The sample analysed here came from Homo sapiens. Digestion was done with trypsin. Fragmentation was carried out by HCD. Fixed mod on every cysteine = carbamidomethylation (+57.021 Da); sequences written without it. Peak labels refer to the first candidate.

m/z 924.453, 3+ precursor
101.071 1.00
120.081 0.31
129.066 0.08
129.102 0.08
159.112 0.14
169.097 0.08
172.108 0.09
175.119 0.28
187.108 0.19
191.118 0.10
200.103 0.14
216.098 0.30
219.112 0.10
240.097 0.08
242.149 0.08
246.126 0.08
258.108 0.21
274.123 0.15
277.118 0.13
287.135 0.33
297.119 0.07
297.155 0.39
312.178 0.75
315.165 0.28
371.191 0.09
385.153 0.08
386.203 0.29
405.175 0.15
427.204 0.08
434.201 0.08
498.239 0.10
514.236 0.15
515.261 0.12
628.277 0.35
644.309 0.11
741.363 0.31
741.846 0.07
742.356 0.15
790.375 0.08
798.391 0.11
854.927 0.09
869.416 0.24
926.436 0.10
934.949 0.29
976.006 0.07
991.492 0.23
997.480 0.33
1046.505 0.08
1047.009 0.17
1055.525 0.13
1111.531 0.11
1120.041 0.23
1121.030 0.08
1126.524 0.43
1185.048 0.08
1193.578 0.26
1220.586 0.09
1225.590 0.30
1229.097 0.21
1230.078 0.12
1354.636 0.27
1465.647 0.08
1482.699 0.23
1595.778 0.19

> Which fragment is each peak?
* 175.119 = y1 +R
* 312.178 = y2 +H
* 427.204 = y3 +D
* 514.236 = y4 +S
* 628.277 = y5 +N
* 741.363 = y6 +L
* 869.416 = y7 +Q
* 997.480 = y8 +Q
* 1126.524 = y9 +Q[+0.9840]
* 1225.590 = y10 +V
* 1354.636 = y11 +E
* 1482.699 = y12 +Q
* 741.846 = y12++
* 1595.778 = y13 +L
* 798.391 = y13++
* 854.927 = y14++ +L
* 934.949 = y15++ +C
* 991.492 = y16++ +L
* 1055.525 = y17++ +Q
* 1120.041 = y18++ +E
* 1193.578 = y19++ +F
* 1229.097 = y20++ +A
* 187.108 = b2 +VS
* 315.165 = b3 +Q
* 386.203 = b4 +A
* 790.375 = b7 +FEQ
* 926.436 = y15-NH3++
* 1046.505 = y17-H2O++
* 1047.009 = y17-NH3++
* 1111.531 = y18-NH3++
* 1220.586 = y20-NH3++
* 169.097 = b2-H2O
* 297.155 = b3-H2O
* 515.261 = b5-H2O
* 644.309 = b6-H2O
* 159.112 = a2
* 172.108 = internal QA-CO
* 191.118 = internal AF-CO
* 200.103 = internal QA
* 216.098 = internal SQ
* 219.112 = internal AF
* 240.097 = internal EQ-H2O
* 242.149 = internal QL
* 246.126 = internal LC-CO
* 258.108 = internal EQ
* 274.123 = internal LC
* 277.118 = internal FE
* 287.135 = internal SQA
* 371.191 = internal EQL
* 405.175 = internal FEQ
* 434.201 = internal SQAF
* 101.071 = Q immonium
* 120.081 = F immonium

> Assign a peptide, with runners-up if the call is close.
{"VSQAFEQLCLLQEVQ[+0.9840]QQLNSDHR": "98%"}

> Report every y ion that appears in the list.
y1, y2, y3, y4, y5, y6, y7, y8, y9, y10, y11, y12, y13, y14, y15, y16, y17, y18, y19 and y20.

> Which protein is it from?
Tektin-2 (TEKT2, Q9UIF3), residues 155 to 177.

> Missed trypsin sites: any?
Zero.